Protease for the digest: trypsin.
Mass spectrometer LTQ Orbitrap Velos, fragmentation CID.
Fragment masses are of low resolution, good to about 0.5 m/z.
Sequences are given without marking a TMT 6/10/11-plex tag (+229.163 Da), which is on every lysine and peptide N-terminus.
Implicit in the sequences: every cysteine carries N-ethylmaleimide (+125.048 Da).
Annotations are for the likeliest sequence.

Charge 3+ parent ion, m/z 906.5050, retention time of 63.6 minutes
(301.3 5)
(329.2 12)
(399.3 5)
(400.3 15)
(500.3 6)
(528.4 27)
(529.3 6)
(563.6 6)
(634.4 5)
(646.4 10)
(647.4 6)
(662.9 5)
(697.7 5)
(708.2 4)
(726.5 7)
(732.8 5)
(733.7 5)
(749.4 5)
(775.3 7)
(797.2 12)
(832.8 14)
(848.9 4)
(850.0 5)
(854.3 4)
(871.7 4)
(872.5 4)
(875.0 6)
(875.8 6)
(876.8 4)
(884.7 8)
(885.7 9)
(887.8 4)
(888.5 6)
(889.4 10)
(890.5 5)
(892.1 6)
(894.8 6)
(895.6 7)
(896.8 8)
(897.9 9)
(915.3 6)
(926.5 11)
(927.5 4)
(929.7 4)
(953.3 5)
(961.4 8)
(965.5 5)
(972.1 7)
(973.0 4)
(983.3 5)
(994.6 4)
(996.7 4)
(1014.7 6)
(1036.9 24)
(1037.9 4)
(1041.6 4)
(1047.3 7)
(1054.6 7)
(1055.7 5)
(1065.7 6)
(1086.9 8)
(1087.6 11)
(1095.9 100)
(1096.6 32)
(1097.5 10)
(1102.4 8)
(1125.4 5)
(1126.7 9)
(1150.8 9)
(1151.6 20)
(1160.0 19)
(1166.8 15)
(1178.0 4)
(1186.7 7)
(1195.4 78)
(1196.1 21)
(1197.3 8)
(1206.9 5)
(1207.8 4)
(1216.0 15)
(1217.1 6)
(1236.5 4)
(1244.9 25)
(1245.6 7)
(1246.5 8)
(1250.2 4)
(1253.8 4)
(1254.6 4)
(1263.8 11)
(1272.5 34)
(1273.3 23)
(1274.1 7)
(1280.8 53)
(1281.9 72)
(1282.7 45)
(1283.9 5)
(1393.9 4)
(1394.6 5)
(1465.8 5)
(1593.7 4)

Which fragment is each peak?
646.4,y5
889.4,y7
1393.9,y9
832.8,y12++
896.8,y13++
996.7,y15++
1047.3,y16++
1095.9,y17++
1160.0,y18++
1195.4,y19++
329.2,b1
400.3,b2
528.4,b3
726.5,b5
926.5,b7
1054.6,b8
1253.8,b10
662.9,b11++
972.1,b14++
1036.9,b15++
1216.0,b18++
1272.5,b19++
872.5,y7-NH3
1150.8,y18-H2O++
301.3,a1
500.3,a3
797.2,y11++ or y19+++
529.3,b3 isotope
890.5,y7 isotope
927.5,b7 isotope
1055.7,b8 isotope

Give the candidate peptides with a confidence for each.
VAQPTAEQAQAFKNEMQVLR (confidence 99%)

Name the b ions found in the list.
b1, b2, b3, b5, b7, b8, b10, b11, b14, b15, b18 and b19.

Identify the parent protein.
Serine/threonine-protein kinase A-Raf (Araf, P04627), residues 338 to 357.

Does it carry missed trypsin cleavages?
1, located after K13.

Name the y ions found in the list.
y5, y7, y9, y12, y13, y15, y16, y17, y18 and y19.